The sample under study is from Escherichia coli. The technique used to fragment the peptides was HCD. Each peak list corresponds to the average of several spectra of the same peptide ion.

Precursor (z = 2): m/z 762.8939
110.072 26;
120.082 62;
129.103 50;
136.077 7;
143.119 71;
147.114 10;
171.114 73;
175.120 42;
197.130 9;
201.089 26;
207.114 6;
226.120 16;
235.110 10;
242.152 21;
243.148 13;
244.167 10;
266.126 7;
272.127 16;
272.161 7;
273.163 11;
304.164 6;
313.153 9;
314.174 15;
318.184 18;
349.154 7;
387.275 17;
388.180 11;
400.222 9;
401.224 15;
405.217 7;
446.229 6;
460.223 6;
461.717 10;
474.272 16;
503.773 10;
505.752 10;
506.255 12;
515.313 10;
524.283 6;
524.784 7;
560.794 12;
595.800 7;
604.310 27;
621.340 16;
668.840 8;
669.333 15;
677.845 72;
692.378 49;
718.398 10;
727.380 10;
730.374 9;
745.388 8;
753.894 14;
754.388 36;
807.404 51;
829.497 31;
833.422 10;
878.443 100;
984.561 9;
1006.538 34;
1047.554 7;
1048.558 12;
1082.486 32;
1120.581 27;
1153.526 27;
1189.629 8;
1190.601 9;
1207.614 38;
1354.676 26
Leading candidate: AVFSNKADAFGLER (confidence 0.99)
Modified residues: none
Chemical formula: C68H105N19O21
Calculated mass: 1523.7732 Da
Explained intensity: 66%
Backbone bonds with an ion: 12 of 13
Residues the ladder does not order: G11-L12
Fragment ions:
immonium F 120.082
a2+ 143.119
b2+ 171.114
y1+ 175.120
int(FS-CO) 207.114
int(FS) 235.110
int(NK) 243.148
y2+ 304.164
b3+ 318.184
int(FSN) 349.154
y3-NH3+ 400.222
int(SNKA) 401.224
b4+ 405.217
y4+ 474.272
y9++ 503.773
y10++ 560.794
y11-NH3++ 595.800
y11++ 604.310
y5+ 621.340
y12-H2O++ 668.840
y12-NH3++ 669.333
y12++ 677.845
y6+ 692.378
b7+ 718.398
y13++ 727.380
precursor-H2O++ 753.894
precursor-NH3++ 754.388
y7+ 807.404
b8+ 833.422
y8+ 878.443
y9+ 1006.538
y10+ 1120.581
y11+ 1207.614
y12+ 1354.676